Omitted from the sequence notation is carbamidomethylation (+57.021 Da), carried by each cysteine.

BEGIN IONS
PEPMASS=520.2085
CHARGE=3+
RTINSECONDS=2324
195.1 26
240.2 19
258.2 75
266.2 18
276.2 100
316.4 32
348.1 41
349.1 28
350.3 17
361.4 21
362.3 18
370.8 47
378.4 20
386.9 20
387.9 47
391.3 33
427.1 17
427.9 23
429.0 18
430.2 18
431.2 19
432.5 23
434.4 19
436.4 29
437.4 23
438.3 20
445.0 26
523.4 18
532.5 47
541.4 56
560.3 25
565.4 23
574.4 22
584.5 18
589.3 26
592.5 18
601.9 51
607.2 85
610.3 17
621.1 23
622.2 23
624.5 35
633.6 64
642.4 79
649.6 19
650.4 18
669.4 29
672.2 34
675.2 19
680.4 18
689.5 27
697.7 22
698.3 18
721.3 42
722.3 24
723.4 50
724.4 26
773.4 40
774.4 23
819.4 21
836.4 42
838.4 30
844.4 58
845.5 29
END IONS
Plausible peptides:
#1 M(ox)QHFYDNESDEK [99%]
Chemical formula: C65H91N17O26S | Theoretical neutral mass: 1557.6042 Da | Mass error: -0.3 ppm | Intensity explained: 33% | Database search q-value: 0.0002 | Protein: 6-hydroxymethylpterin diphosphokinase MptE-like domain-containing protein (Bd1677, Q6MMF6) | Neutral mass: 1557.604 Da | Order not shown by the fragments: M1-F4, E11-K12
Assigned peaks: {"276.2": "y2", "607.2": "y5", "642.4": "b10²⁺ or y10²⁺", "541.4": "b8²⁺", "723.4": "b5", "836.4": "y7", "721.3": "y6", "391.3": "y3", "838.4": "b6", "589.3": "y5-H2O", "724.4": "b5 M+1", "560.3": "b4", "722.3": "y6 M+1", "819.4": "y7-NH3", "361.4": "y6²⁺"}

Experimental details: The sample: organism: Bdellovibrio bacteriovorus; material: cells; extract: sucrose gradient top fraction (soluble cytosolic proteins); method: LTQ Orbitrap Velos, CID, 120 min stepped gradient. The proteins had been digested by trypsin. Precursor fragmentation: CID. Fragment masses are of low resolution, good to about 0.5 m/z.